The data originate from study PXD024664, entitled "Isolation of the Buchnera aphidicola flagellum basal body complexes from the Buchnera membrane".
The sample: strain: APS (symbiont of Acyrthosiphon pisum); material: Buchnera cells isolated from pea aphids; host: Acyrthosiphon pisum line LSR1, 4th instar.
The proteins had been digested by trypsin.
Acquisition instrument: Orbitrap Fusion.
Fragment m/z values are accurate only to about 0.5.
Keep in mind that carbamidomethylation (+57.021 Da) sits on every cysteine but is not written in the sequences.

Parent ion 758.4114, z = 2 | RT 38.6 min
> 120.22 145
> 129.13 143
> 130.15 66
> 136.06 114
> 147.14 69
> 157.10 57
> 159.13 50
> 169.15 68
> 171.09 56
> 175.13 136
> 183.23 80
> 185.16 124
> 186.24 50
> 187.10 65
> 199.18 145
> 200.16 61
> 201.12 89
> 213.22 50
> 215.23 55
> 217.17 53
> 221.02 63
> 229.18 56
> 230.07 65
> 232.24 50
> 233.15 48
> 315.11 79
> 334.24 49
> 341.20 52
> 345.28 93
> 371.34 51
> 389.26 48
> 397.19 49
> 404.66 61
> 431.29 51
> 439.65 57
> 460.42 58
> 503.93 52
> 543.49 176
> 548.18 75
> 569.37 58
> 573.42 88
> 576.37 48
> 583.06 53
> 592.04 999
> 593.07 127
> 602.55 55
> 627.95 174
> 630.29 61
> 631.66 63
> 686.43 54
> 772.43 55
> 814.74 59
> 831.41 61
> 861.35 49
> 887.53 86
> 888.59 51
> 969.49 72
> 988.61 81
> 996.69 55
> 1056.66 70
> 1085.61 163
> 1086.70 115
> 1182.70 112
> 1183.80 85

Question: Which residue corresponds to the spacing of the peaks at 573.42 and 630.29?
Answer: Difference 56.87, in line with glycine (G) (residue mass 57.02).

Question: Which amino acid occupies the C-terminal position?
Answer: Arginine [R].

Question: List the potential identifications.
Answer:
1. YGLPPTSGLGIGIDR 99%

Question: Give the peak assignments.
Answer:
175.13 y1
460.42 y4
573.42 y5
630.29 y6
887.53 y9
988.61 y10
1085.61 y11
543.49 y11 2+
1182.70 y12
592.04 y12 2+
221.02 b2
334.24 b3
431.29 b4
1056.66 b11
157.10 y1-H2O
888.59 y9 M+1
1086.70 y11 M+1
1183.80 y12 M+1

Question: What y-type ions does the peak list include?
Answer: y1, y4, y5, y6, y9, y10, y11 and y12.